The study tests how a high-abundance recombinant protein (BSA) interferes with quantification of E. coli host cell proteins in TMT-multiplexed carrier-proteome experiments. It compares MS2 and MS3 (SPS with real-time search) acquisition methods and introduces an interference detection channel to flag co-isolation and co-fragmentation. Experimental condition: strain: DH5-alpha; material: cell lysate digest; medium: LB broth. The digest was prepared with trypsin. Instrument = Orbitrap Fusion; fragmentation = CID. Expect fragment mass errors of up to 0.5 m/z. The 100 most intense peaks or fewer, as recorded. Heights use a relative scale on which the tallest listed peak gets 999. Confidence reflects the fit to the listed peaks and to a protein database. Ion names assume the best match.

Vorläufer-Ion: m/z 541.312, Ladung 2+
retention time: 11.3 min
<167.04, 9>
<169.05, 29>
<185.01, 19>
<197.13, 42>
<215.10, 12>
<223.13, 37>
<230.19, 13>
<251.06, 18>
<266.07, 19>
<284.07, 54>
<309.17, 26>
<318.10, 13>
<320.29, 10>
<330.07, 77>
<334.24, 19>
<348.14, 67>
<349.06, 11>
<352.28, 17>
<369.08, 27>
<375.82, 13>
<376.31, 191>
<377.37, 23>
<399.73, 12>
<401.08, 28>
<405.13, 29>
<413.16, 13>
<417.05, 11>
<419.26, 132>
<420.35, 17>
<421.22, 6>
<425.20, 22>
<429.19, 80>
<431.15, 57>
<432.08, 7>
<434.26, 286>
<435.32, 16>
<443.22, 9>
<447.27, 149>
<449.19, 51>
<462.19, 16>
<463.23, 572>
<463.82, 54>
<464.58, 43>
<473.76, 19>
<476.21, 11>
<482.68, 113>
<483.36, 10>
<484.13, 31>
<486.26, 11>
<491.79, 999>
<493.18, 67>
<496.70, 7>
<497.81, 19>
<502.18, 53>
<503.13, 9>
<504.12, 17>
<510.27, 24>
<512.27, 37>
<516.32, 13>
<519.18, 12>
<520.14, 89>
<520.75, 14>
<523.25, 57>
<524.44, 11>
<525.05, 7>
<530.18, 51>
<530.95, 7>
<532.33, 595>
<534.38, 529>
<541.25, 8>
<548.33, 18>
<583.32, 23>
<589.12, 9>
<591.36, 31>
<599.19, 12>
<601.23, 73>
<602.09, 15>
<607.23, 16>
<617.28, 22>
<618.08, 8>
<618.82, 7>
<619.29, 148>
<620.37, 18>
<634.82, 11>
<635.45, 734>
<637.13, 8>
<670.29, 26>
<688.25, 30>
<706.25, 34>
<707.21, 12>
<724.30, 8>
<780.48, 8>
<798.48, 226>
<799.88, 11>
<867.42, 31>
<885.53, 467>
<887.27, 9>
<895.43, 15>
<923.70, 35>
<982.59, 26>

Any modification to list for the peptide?
Yes, it carries a TMT 6/10/11-plex tag on K8.

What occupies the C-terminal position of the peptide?
Lysine [K].

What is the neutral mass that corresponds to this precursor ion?
The value is 1080.609 Da, the product of (m/z − 1.00728) and 2.

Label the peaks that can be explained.
y1 376.31, y2 463.23, y3 534.38, y4 635.45, y5 798.48, y6 885.53, y7 982.59, y7 2+ 491.79, b2 197.13, b3 284.07, b4 447.27, b6 619.29, b7 706.25, y6-H2O 867.42, y6-H2O 2+ 434.26, b4-H2O 429.19, b6-H2O 601.23, a4 419.26, a6 591.36, precursor-H2O 2+ 532.33, y1 13C 377.37, b6-H2O 13C 602.09, b6 13C 620.37, b7 13C 707.21

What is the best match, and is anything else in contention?
VPSYTASK(tmt) (confidence 99%)